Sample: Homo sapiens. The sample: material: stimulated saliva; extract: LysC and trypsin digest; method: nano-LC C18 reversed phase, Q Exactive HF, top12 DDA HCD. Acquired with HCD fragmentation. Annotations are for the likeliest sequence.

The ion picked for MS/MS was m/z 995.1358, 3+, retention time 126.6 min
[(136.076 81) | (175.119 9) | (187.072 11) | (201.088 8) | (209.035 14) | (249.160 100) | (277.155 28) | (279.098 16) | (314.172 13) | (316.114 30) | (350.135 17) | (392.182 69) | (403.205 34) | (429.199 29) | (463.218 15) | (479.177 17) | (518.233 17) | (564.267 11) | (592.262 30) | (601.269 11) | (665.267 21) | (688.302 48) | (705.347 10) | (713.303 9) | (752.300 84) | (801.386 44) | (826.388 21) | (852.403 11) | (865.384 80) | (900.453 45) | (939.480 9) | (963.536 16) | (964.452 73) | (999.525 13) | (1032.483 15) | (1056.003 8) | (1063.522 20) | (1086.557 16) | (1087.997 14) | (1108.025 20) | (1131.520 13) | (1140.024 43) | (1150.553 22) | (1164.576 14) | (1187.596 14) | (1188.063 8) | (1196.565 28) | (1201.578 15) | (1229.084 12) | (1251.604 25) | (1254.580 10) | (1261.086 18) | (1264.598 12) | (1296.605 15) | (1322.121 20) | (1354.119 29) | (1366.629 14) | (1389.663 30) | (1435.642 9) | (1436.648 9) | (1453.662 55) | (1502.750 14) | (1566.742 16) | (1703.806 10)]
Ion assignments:
y1 +R: 175.12
y3 +NN: 403.21
y4 +D: 518.23
y5 +M[Oxidation]: 665.27
y6 +S: 752.30
y7 +L: 865.38
y8 +V: 964.45
y9 +V: 1063.52
y10 +S: 1150.55
y11 +T: 1251.60
y12 +D: 1366.63
y13 +S: 1453.66
y14 +I: 1566.74
y15 +H: 1703.81
y15 2+: 852.40
y18 2+ +MQT: 1032.48
y20 2+ +SQ: 1140.02
y21 2+ +L: 1196.57
y22 2+ +E: 1261.09
y23 2+ +A: 1296.61
y24 2+ +D: 1354.12
y25 2+ +Y: 1435.64
b2 +LY: 277.16
b3 +D: 392.18
b4 +A: 463.22
b5 +E: 592.26
b6 +L: 705.35
y5-CH4SO: 601.27
y6-CH4SO: 688.30
y7-CH4SO: 801.39
y8-CH4SO: 900.45
y9-CH4SO: 999.53
y10-CH4SO: 1086.56
y11-CH4SO: 1187.60
y13-CH4SO: 1389.66
y14-CH4SO: 1502.75
y19-NH3 2+: 1088.00
y20-NH3 2+: 1131.52
y21-NH3 2+: 1188.06
y22-CH4SO 2+: 1229.08
y24-CH4SO 2+: 1322.12
b20-NH3 2+: 1108.03
a2: 249.16
a5: 564.27
DA internal: 187.07
AE internal: 201.09
YD internal: 279.10
AEL internal: 314.17
DAE internal: 316.11
YDA internal: 350.14
DAEL internal: 429.20
YDAE internal: 479.18
Y immonium: 136.08
ID: LYDAELSQMQTHISDTSVVLSM[Oxidation]DNNR (0.99)
PTMs: oxidation on M22; Chemical formula: C123H199N35O47S2; Mass error: +5.2 ppm; Cleavages seen: 21 of 25; Precursor neutral mass: 2982.386 Da; Order not fixed by the main ion series: S7-Q8, M9-T11